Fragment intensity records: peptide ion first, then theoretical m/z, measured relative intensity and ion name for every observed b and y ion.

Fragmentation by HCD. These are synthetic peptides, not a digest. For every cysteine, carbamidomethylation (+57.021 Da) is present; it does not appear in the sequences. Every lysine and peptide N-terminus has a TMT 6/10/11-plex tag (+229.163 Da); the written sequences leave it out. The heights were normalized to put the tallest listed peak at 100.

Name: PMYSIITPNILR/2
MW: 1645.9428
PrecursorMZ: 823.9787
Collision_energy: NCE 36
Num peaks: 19
175.119 100 y1
288.203 10 y2
327.223 4 b1
401.287 3 y3
458.263 35 b2
595.351 15 y10++
612.383 20 y5
621.327 27 b3
708.359 30 b4
713.430 12 y6
821.443 36 b5
826.515 17 y7
934.527 29 b6
939.599 8 y8
1026.631 20 y9
1035.575 33 b7
1189.694 15 y10
1246.670 5 b9
1320.734 4 y11

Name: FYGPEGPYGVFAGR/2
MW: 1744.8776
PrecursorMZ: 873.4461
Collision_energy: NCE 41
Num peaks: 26
175.119 79 y1
232.140 11 y2
303.178 14 y3
377.239 100 b1
450.246 15 y4
540.302 40 b2
549.314 11 y5
575.288 17 y11++
597.323 45 b3
606.336 15 y6
694.376 2 b4
769.399 5 y7
823.419 26 b5
866.452 16 y8
880.440 55 b6
923.473 58 y9
977.493 1 b7
1052.516 4 y10
1140.556 6 b8
1149.569 13 y11
1197.578 14 b9
1206.590 23 y12
1296.646 3 b10
1369.654 17 y13
1514.752 1 b12
1571.773 5 b13

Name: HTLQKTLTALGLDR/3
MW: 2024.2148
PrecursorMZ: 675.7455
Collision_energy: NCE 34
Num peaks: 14
175.119 100 y1
367.229 29 b1
533.842 14 b5++
584.366 14 b6++
640.908 29 b7++
644.373 14 y6
691.432 14 b8++
726.951 29 b9++
745.420 14 y7
779.480 14 y12++
783.493 14 b10++
812.003 14 b11++
830.004 43 y13++
926.059 57 b13++

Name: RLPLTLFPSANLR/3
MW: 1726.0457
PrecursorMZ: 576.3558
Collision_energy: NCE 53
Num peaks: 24
175.119 100 y1
193.639 86 b1++
250.181 9 b2++
288.203 19 y2
298.708 30 b3++
329.188 2 y6++
355.250 16 b4++
386.271 78 b1
402.246 7 y3
405.774 21 b5++
462.316 13 b6++
473.283 17 y4
499.355 10 b2
535.850 5 b7++
560.315 57 y5
596.408 8 b3
657.368 51 y6
709.492 12 b4
804.436 8 y7
810.540 15 b5
917.520 3 y8
923.624 6 b6
1018.568 2 y9
1070.692 2 b7

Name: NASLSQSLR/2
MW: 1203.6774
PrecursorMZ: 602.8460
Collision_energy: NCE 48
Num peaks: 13
175.119 100 y1
288.203 13 y2
344.213 36 b1
375.235 6 y3
415.250 31 b2
502.282 70 b3
590.326 7 y5
615.366 32 b4
702.398 19 b5
703.410 8 y6
790.442 7 y7
830.457 6 b6
861.479 3 y8

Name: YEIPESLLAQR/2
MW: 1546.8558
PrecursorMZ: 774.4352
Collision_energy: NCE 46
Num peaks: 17
175.119 45 y1
303.178 6 y2
374.215 8 y3
393.234 41 b1
487.299 5 y4
522.276 100 b2
600.383 3 y5
635.360 54 b3
687.415 12 y6
732.413 3 b4
816.457 5 y7
861.456 12 b5
913.510 17 y8
948.488 13 b6
1026.594 5 y9
1061.572 3 b7
1155.637 2 y10

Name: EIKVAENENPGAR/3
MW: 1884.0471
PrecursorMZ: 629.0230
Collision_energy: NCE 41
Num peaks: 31
175.119 100 y1
200.619 1 y4++
246.156 7 y2
303.178 5 y3
359.213 84 b1
400.230 72 y4
415.281 48 b3++
464.815 36 b4++
472.297 29 b2
500.334 33 b5++
514.273 51 y5
564.855 39 b6++
621.877 44 b7++
643.316 9 y6
686.398 46 b8++
707.386 12 y11++
743.419 42 b9++
757.359 30 y7
763.928 16 y12++
791.946 2 b10++
820.456 6 b11++
855.975 14 b12++
886.401 16 y8
928.623 3 b4
957.438 33 y9
999.660 2 b5
1056.507 22 y10
1128.703 3 b6
1242.746 2 b7
1413.765 1 y11
1485.831 2 b9

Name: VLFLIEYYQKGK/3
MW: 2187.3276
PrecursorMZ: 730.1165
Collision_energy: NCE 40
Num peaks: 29
329.239 100 b1
376.276 23 y1
395.781 7 y3++
433.297 53 y2
442.323 79 b2
459.810 9 y4++
541.342 13 y5++
589.391 96 b3
622.874 23 y6++
687.395 16 y7++
702.475 90 b4
743.937 20 y8++
790.555 26 y3
800.479 18 y9++
815.559 40 b5
874.013 14 y10++
878.526 5 b10++
907.037 2 b11++
918.614 18 y4
930.555 15 y11++
944.602 48 b6
1081.677 24 y5
1107.665 17 b7
1244.740 21 y6
1270.729 8 b8
1373.783 22 y7
1398.787 3 b9
1486.867 10 y8
1599.951 6 y9

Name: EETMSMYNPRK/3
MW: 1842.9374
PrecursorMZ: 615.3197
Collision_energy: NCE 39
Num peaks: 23
315.218 45 y3++
359.213 42 b1
372.240 11 y4++
376.276 100 y1
453.772 9 y5++
488.255 40 b2
519.292 8 y6++
562.808 13 y7++
589.303 43 b3
628.328 17 y8++
629.430 17 y3
678.852 45 y9++
720.344 42 b4
734.842 17 b10++
743.373 47 y10++
807.376 81 b5
906.536 8 y5
938.416 43 b6
1101.479 17 b7
1124.608 13 y7
1215.522 13 b8
1255.649 8 y8
1312.575 4 b9

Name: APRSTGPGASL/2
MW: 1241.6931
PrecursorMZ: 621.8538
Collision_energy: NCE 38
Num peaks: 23
132.102 24 y1
219.134 61 y2
290.171 4 y3
301.207 80 b1
347.193 2 y4
371.724 9 b5++
400.235 23 b6++
444.245 34 y5
448.761 17 b7++
477.272 44 b8++
501.267 12 y6
512.790 79 b9++
554.361 6 b3
556.307 100 b10++
602.314 6 y7
641.393 4 b4
689.346 2 y8
742.441 5 b5
799.462 11 b6
942.500 66 y10
953.537 11 b8
1024.574 16 b9
1111.606 4 b10